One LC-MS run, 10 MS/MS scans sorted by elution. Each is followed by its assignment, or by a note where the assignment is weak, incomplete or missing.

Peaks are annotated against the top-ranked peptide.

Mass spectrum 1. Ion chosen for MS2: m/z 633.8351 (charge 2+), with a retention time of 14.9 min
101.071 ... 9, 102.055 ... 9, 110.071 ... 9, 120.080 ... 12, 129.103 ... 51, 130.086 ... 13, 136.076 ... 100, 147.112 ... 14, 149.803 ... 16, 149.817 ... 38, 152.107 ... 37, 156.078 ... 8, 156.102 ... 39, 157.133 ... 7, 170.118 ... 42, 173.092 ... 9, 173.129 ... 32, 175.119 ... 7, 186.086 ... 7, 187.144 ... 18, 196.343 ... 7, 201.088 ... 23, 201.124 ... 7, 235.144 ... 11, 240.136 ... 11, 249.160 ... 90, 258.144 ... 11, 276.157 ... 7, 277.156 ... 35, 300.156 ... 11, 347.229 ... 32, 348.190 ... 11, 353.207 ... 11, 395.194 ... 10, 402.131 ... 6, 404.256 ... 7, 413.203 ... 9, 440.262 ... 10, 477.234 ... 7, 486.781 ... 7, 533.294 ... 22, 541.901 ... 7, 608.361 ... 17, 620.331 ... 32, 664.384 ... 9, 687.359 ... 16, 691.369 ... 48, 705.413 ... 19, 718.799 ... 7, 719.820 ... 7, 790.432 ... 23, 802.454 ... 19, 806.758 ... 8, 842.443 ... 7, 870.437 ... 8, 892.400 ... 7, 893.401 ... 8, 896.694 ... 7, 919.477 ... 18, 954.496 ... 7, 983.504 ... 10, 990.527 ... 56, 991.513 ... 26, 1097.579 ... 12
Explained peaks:
* 136.076 = immonium Y
* 249.160 = a2
* 990.527 = y9
* 129.103 = y1-18
* 691.369 = y6
* 277.156 = b2
* 347.229 = y2
* 620.331 = y5
* 201.088 = int(AE)
* 790.432 = y7
* 533.294 = y4
* 919.477 = y8
* 147.112 = y1
* 130.086 = y1-17
* 258.144 = int(VAS)
* 348.190 = b3
* 240.136 = int(VAS-18)
* 300.156 = int(AEV)
* 102.055 = immonium E
* 173.092 = int(AE-28)
* 477.234 = b4
Candidates:
1. YLAEVASGEK[+72.0211]K | moderate, 75%
2. anything else | very weak, 25%

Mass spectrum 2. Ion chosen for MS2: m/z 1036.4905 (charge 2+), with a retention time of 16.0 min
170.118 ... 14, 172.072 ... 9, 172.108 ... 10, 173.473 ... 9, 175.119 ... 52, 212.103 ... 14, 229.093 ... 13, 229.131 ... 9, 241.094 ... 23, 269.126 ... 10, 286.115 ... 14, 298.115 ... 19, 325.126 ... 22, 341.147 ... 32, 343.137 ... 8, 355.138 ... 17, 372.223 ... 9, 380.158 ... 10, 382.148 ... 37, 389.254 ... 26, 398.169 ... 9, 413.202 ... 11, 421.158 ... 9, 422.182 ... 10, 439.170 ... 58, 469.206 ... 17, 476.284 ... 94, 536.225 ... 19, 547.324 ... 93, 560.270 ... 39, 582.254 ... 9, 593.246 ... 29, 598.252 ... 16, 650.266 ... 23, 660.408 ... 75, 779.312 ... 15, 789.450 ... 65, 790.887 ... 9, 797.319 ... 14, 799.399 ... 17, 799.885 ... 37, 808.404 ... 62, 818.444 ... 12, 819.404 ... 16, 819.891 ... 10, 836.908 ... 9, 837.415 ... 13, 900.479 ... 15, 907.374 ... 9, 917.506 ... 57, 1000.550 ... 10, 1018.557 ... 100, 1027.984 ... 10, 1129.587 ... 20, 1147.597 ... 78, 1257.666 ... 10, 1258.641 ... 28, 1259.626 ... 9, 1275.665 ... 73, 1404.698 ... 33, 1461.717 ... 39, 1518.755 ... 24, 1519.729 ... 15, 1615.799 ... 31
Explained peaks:
* 1018.557 = y8
* 476.284 = y3
* 547.324 = y4
* 1147.597 = y9
* 660.408 = y5
* 1275.665 = y10
* 789.450 = y6
* 808.404 = y14(2+)
* 439.170 = b8-18
* 917.506 = y7
* 175.119 = y1
* 1461.717 = y12
* 799.885 = y14-17(2+)
* 382.148 = b7-18
* 1404.698 = y11
* 341.147 = int(PGGE)
* 1615.799 = y14
* 593.246 = b10-18
* 1258.641 = y10-17
* 389.254 = y2
* 1518.755 = y13
* 650.266 = b11-18
* 325.126 = b6-18
* 1129.587 = y9-18
* 536.225 = b9-18
* 469.206 = int(PGGEQ)
* 799.399 = y14-18(2+)
* 598.252 = int(PGGEQE)
* 779.312 = b12-18
* 900.479 = y7-17
* 212.103 = int(GGP)
* 286.115 = b5
* 797.319 = b12
* 229.093 = b4
* 837.415 = y15(2+) isotope
* 1027.984 = precursor-17(2+)
* 269.126 = int(GGGP)
* 1000.550 = y8-18
* 907.374 = b13-18
* 836.908 = y15(2+)
* 172.072 = b3
* 372.223 = y2-17
* 343.137 = b6
Candidates:
1. GGGGGGGGPGGEQETQELASK[+86.0368]R | strong, 90%

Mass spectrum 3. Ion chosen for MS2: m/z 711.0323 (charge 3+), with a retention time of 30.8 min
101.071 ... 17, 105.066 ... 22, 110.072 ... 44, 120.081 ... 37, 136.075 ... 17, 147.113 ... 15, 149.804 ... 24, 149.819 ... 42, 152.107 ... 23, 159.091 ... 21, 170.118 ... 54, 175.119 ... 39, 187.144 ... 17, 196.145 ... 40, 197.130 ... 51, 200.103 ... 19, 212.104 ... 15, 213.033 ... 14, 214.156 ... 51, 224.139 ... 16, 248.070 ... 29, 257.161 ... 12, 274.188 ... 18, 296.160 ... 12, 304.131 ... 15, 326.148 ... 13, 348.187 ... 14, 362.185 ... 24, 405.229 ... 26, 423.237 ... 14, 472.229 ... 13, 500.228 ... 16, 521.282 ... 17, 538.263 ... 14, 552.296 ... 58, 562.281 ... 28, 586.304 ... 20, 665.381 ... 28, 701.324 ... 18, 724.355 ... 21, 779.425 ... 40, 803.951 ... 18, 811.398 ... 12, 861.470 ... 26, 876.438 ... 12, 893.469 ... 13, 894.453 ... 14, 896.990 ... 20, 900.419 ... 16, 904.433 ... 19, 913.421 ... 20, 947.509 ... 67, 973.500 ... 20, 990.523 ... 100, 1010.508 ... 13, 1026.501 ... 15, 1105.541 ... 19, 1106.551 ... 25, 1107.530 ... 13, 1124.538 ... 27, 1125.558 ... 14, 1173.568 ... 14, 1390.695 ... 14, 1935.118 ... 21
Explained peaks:
* 990.523 = y8
* 552.296 = y4
* 214.156 = a2
* 110.072 = immonium H
* 779.425 = y6
* 175.119 = y1
* 120.081 = immonium F
* 562.281 = b9-18(2+)
* 665.381 = y5
* 1124.538 = b9-17
* 405.229 = y3
* 1106.551 = y9 isotope
* 362.185 = b6-18(2+)
* 586.304 = b5-18
* 973.500 = y8-17
* 1105.541 = y9
* 200.103 = int(AQ)
* 274.188 = y2
* 136.075 = immonium Y
* 101.071 = a1
* 500.228 = int(AQYH)
* 224.139 = b2-18
* 212.104 = int(PN)
* 538.263 = int(HAK[+86.0368]D)
* 423.237 = b4-18
* 326.148 = int(PNN)
* 893.469 = y7
* 876.438 = y7-17
* 296.160 = b3-17
* 257.161 = y2-17
Candidates:
1. QLAQYHAK[+86.0368]DPNNLFMVR | strong, 90%

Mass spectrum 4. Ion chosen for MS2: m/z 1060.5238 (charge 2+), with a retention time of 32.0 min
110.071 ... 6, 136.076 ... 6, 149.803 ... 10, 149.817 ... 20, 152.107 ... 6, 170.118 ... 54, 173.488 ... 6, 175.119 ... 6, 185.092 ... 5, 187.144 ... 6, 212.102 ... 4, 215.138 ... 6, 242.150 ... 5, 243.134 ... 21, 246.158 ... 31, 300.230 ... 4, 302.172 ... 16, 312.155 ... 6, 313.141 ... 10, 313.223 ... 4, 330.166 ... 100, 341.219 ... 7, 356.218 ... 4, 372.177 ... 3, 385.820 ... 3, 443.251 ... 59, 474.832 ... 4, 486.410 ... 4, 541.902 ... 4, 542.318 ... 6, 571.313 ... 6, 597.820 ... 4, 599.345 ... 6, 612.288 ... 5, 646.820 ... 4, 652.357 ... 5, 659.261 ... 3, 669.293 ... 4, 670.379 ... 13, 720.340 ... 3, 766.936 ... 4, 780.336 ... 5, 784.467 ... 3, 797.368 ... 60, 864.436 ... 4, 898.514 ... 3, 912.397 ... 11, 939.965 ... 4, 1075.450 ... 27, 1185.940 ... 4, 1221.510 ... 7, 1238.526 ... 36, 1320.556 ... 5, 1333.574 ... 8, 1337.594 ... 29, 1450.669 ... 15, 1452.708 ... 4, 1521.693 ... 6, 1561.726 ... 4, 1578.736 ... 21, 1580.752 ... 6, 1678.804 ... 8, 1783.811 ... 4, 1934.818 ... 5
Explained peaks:
* 330.166 = b2
* 797.368 = y7
* 443.251 = b3
* 1238.526 = y10
* 246.158 = y2
* 1337.594 = y11
* 1075.450 = y9
* 1578.736 = y14
* 302.172 = a2
* 1450.669 = y12
* 670.379 = b6
* 912.397 = y8
* 313.141 = b2-17
* 1221.510 = y10-17
* 341.219 = int(LVGA)
* 175.119 = y1
* 110.071 = immonium H
* 542.318 = b4
* 312.155 = b2-18
* 1521.693 = y13
* 599.345 = b5
* 136.076 = immonium Y
* 612.288 = y5
* 242.150 = int(GAI)
* 1320.556 = y11-17
* 780.336 = y7-17
* 652.357 = b6-18
* 1561.726 = y14-17
* 669.293 = y11(2+)
Candidates:
1. DK[+86.0368]LVGAIVYYDGQHNDAR | strong, 90%

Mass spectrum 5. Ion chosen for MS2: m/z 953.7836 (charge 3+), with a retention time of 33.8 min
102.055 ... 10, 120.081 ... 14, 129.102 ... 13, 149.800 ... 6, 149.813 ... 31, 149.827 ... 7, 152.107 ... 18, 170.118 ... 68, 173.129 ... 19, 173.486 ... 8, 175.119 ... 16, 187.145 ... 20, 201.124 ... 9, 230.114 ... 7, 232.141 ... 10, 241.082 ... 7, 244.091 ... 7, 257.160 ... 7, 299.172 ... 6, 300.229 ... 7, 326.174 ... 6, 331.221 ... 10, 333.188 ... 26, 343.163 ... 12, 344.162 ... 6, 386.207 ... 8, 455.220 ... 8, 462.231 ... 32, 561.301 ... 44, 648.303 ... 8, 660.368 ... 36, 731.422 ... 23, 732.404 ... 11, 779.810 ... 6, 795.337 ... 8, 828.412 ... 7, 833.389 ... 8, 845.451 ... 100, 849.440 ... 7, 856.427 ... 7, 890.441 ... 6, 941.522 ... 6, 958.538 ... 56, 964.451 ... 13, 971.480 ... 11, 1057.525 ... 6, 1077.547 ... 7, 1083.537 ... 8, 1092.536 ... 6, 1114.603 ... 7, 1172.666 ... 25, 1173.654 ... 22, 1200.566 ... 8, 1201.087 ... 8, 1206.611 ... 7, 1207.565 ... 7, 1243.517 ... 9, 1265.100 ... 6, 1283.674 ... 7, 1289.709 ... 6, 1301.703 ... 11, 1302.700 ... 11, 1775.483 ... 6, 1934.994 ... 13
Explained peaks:
* 845.451 = y8
* 958.538 = y9
* 561.301 = y5
* 660.368 = y6
* 462.231 = y4
* 333.188 = y3
* 1172.666 = y10
* 175.119 = y1
* 120.081 = b2-18(2+)
* 1302.700 = y11 isotope
* 1301.703 = y11
* 232.141 = y2
* 102.055 = immonium E
* 1243.517 = b10
* 795.337 = b6
* 648.303 = b5
* 386.207 = b3
* 244.091 = int(NE)
* 828.412 = y8-17
* 257.160 = b2
* 299.172 = int(INA)
* 941.522 = y9-17
Candidates:
1. KQEDFM[+15.9949]TTMDANEEK[+86.0368]INAVVETGR picked at isotope +1 | moderate, 80%
2. KQEDFMTTM[+15.9949]DANEEK[+86.0368]INAVVETGR picked at isotope +1 | very weak, 5%
3. anything else | very weak, 15%

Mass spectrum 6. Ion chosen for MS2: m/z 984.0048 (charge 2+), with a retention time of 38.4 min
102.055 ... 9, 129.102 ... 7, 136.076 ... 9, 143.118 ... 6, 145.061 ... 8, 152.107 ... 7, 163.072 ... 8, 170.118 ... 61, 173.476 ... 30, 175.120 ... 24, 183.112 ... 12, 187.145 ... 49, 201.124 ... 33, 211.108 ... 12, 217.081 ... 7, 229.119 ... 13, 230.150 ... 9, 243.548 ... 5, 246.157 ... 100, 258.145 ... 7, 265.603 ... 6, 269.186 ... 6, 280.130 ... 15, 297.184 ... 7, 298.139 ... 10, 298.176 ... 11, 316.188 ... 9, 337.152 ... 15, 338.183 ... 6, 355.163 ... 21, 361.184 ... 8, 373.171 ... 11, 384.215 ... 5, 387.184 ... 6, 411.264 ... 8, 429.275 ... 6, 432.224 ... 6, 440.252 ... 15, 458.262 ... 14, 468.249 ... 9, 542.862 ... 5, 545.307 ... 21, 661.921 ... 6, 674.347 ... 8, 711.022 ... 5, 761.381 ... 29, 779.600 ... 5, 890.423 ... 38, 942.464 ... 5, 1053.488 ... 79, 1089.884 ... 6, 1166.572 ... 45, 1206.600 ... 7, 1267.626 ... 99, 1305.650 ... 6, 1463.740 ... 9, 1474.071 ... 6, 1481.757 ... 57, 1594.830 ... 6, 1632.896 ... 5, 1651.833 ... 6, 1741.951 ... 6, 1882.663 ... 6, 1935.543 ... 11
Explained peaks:
* 246.157 = y2
* 1267.626 = y11
* 1053.488 = y9
* 1481.757 = y12
* 1166.572 = y10
* 890.423 = y8
* 201.124 = a2
* 761.381 = y7
* 175.120 = y1
* 355.163 = b4-18
* 545.307 = y5
* 229.119 = b2
* 211.108 = b2-18
* 373.171 = b4
* 298.176 = int(K[+86.0368]T-18)
* 298.139 = b3-18
* 468.249 = b5-18
* 102.055 = a1
* 1463.740 = y12-18
* 316.188 = int(K[+86.0368]T)
* 136.076 = immonium Y
* 674.347 = y6
* 411.264 = int(IK[+86.0368]T-18)
* 145.061 = int(SG)
* 361.184 = y3
* 217.081 = int(ES)
* 258.145 = int(SGI)
* 1594.830 = y13
* 432.224 = y4
* 429.275 = int(IK[+86.0368]T)
Candidates:
1. EVSGIK[+86.0368]TLYESELADAR | strong, 90%

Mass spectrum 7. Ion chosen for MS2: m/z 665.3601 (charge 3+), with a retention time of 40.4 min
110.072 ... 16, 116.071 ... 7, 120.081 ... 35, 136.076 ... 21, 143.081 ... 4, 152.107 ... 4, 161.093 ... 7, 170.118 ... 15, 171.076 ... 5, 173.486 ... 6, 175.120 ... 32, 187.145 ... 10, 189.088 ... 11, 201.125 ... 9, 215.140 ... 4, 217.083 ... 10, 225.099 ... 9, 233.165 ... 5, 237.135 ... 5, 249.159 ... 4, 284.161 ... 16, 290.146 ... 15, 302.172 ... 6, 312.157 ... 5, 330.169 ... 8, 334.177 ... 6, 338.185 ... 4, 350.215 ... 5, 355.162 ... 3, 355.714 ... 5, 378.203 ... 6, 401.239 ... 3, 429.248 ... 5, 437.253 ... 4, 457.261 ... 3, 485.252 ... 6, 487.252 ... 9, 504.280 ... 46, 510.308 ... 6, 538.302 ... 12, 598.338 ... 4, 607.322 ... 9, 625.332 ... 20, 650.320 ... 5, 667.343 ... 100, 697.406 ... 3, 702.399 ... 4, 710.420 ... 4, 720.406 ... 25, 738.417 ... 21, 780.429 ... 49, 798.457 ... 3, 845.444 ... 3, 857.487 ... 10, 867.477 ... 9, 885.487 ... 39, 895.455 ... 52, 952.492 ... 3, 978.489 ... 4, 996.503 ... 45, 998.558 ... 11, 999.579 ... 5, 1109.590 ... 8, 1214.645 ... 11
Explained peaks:
* 667.343 = y4
* 895.455 = y6
* 780.429 = y5
* 504.280 = y3
* 996.503 = y7
* 885.487 = b8
* 120.081 = immonium F
* 175.120 = y1
* 720.406 = b7-18
* 738.417 = b7
* 136.076 = immonium Y
* 625.332 = b6
* 110.072 = immonium H
* 284.161 = b3-18
* 290.146 = y2
* 538.302 = b5
* 189.088 = b2
* 1214.645 = b11
* 217.083 = int(TD)
* 857.487 = a8
* 187.145 = int(TL-28)
* 867.477 = b8-18
* 201.125 = int(SL)
* 225.099 = int(HS)
* 607.322 = b6-18
* 487.252 = y3-17
* 330.169 = int(K[+86.0368]D)
* 1109.590 = y8
* 161.093 = a2
* 302.172 = b3
* 510.308 = a5
* 485.252 = int(HSLF)
* 334.177 = y4(2+)
* 378.203 = int(YK[+86.0368])
* 237.135 = int(VH)
* 650.320 = y4-17
* 171.076 = b2-18
* 437.253 = int(LVHS)
* 338.185 = int(HSL)
* 978.489 = y7-18
* 710.420 = a7
* 215.140 = int(TL)
* 401.239 = b4
Candidates:
1. STLVHSLFLTDLYK[+86.0368]DR | strong, 90%

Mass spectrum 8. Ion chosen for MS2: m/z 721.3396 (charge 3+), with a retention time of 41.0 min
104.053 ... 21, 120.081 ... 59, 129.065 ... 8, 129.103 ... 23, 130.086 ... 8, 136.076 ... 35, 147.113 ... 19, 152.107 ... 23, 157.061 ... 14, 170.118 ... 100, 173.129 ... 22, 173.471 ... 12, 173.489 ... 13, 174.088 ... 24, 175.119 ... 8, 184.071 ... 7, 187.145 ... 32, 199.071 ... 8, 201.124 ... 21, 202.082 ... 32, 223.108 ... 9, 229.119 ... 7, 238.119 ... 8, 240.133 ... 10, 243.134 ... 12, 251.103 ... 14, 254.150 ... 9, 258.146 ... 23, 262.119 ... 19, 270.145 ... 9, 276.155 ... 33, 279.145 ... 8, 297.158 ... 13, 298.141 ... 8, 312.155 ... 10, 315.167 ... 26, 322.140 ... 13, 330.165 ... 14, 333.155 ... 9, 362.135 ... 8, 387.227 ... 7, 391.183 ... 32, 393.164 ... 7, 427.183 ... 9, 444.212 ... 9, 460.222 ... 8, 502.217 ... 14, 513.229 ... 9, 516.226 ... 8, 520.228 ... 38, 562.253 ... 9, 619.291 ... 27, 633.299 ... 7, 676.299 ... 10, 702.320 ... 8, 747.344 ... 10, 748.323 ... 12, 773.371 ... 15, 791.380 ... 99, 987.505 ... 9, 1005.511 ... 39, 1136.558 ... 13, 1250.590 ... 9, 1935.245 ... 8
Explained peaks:
* 791.380 = y7
* 120.081 = immonium F
* 1005.511 = y8
* 520.228 = y4
* 136.076 = immonium Y
* 276.155 = y2
* 202.082 = b2
* 391.183 = y3
* 619.291 = y5
* 315.167 = b3
* 174.088 = a2
* 129.103 = y1-18
* 258.146 = y2-18
* 173.129 = int(SL-28)
* 201.124 = int(SL)
* 104.053 = immonium M
* 147.113 = y1
* 262.119 = int(FN)
* 773.371 = y7-18
* 251.103 = int(SY)
* 330.165 = int(SLE)
* 502.217 = y4-18
* 297.158 = b3-18
* 322.140 = int(SYA)
* 1136.558 = y9
* 748.323 = b7-17
* 243.134 = int(LE)
* 676.299 = b6-18
* 312.155 = int(SLE-18)
* 747.344 = b7-18
* 513.229 = b5-18
* 333.155 = int(AFN)
* 1250.590 = y10
* 444.212 = b4
* 427.183 = b4-17
* 987.505 = y8-18
* 223.108 = int(SY-28)
* 298.141 = b3-17
* 130.086 = y1-17
* 460.222 = int(NMK[+86.0368])
* 702.320 = y6-18
* 229.119 = int(VE)
* 184.071 = b2-18
* 387.227 = int(K[+86.0368]AT)
Candidates:
1. NSLESYAFNMK[+86.0368]ATVEDEK | strong, 90%

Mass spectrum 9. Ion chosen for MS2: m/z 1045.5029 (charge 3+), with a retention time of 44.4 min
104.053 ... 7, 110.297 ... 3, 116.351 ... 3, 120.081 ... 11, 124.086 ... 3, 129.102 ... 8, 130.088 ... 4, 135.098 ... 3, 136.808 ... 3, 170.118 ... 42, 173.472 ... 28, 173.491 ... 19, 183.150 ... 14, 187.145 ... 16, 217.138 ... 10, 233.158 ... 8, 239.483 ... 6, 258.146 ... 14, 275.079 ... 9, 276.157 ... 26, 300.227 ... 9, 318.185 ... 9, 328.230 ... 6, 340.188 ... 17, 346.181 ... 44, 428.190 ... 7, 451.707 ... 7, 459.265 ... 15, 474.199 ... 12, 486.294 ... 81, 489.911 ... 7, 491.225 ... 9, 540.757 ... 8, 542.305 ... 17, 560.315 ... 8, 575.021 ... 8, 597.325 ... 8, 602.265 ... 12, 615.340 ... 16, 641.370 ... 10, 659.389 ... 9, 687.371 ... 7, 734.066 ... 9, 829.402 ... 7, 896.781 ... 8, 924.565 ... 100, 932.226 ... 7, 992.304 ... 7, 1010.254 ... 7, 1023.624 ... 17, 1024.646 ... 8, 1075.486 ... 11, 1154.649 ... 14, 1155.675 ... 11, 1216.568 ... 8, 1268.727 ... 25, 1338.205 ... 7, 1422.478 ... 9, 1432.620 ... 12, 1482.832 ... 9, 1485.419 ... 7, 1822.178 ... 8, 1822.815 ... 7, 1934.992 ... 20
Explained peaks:
* 486.294 = y4
* 346.181 = b2
* 276.157 = y2
* 340.188 = int(EPI)
* 542.305 = b4-18
* 615.340 = y5
* 459.265 = b3
* 258.146 = y2-18
* 474.199 = int(PGFGD)
* 1432.620 = y11
* 120.081 = immonium F
* 1075.486 = y8
* 641.370 = b5-18
* 318.185 = a2
* 659.389 = b5
* 560.315 = b4
* 129.102 = y1-18
* 597.325 = y5-18
* 104.053 = immonium M
* 130.088 = y1-17
Candidates:
1. MK[+86.0368]LTVIDTPGFGDQINNENC[+57.0215]WEPIEK | weak, 40%
2. anything else | weak, 60%

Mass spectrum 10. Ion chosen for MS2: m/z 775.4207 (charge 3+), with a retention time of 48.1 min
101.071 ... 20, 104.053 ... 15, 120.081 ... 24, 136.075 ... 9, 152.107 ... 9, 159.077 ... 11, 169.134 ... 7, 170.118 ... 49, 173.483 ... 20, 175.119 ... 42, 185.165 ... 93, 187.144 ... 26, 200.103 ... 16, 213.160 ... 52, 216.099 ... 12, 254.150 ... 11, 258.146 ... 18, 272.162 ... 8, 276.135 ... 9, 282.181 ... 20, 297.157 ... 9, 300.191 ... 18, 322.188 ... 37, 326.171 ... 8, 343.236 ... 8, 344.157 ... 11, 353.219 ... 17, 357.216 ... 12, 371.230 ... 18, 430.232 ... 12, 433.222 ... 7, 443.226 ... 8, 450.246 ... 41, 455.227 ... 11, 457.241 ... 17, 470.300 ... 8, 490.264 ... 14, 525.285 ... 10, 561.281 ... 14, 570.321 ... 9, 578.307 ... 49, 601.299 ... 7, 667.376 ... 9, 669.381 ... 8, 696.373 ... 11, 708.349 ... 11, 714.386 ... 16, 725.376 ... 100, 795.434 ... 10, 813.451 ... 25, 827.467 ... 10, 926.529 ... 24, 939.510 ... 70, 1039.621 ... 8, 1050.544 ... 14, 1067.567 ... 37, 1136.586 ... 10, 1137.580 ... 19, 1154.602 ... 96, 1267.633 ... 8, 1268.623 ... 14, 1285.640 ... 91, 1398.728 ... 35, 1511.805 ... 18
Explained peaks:
* 725.376 = y5
* 1154.602 = y8
* 185.165 = a2
* 1285.640 = y9
* 939.510 = y6
* 213.160 = b2
* 578.307 = y4
* 175.119 = y1
* 450.246 = y3
* 1067.567 = y7
* 322.188 = y2
* 1398.728 = y10
* 813.451 = b9
* 926.529 = b10
* 120.081 = immonium F
* 101.071 = immonium Q
* 282.181 = b3-18
* 1137.580 = y8-17
* 1511.805 = y11
* 258.146 = int(SAV)
* 300.191 = b3
* 371.230 = b4
* 353.219 = b4-18
* 200.103 = int(AQ)
* 104.053 = immonium M
* 1050.544 = y7-17
* 490.264 = int(QK[+86.0368]F)
* 561.281 = y4-17
* 1268.623 = y9-17
* 430.232 = int(SQK[+86.0368])
* 216.099 = int(SQ)
* 344.157 = int(GSAQ)
* 254.150 = int(LSA-18)
* 708.349 = y5-17
* 159.077 = int(SA)
* 795.434 = b9-18
* 1136.586 = y8-18
* 667.376 = b8-18
* 276.135 = int(FQ)
* 272.162 = int(LSA)
* 1267.633 = y9-18
* 1039.621 = b11
* 343.236 = a4
* 470.300 = b5
* 433.222 = y3-17
Candidates:
1. VLSAVGSAQLLMSQK[+86.0368]FQQFR | strong, 90%

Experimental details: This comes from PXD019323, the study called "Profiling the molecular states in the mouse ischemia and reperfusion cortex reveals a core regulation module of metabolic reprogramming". The sample was sourced from Mus musculus. The study examines how lactate accumulating during the ischemia stage of ischemic stroke affects brain injury through protein lysine lactylation. Label-free proteome and lactylproteome profiling compared mouse ischemic cortex from sham mice, mice after 6 h ischemia, and mice after 1.5 h ischemia plus 24 h reperfusion, with three replicates per group. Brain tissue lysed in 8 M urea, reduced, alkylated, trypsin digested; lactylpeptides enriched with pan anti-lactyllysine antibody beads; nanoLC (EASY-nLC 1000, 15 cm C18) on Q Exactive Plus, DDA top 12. Protein digestion was performed with trypsin. Acquisition details: instrument Q Exactive Plus, fragmentation HCD.